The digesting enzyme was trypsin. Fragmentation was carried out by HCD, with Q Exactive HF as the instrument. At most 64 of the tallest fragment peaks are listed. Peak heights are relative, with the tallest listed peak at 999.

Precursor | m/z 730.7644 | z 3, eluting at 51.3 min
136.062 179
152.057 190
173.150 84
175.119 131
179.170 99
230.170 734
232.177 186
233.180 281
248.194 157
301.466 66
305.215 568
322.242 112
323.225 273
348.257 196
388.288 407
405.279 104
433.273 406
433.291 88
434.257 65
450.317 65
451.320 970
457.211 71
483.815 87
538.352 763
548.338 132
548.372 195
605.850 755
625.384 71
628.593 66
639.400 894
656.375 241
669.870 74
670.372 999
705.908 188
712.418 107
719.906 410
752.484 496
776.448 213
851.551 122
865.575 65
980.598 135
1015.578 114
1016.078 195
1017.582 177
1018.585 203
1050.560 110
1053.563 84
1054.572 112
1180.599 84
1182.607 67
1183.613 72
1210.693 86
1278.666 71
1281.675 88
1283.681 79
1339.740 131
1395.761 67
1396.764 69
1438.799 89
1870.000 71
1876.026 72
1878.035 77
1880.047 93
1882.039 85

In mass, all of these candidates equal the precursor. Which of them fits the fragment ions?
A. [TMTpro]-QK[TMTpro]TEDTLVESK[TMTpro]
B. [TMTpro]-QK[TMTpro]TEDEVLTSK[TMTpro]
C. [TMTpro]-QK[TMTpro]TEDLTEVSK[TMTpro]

B - [TMTpro]-QK[TMTpro]TEDEVLTSK[TMTpro]. Matched b and y ions: 11 for A, 18 for B and 11 for C.

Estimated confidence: near certain
Labelled peaks: cleaved tag (305.22), a1 (405.28), b1 (433.27), b2++ (433.29), y1 (451.32), b3++ (483.82), y2 (538.35), b4++ (548.34), b5++ (605.85), y3 (639.40), b6++ (670.37), b7++ (719.91), y4 (752.48), b8++ (776.45), y5 (851.55), b2 (865.58), y6 (980.60), b5 (1210.69), b6 (1339.74), b7 (1438.80)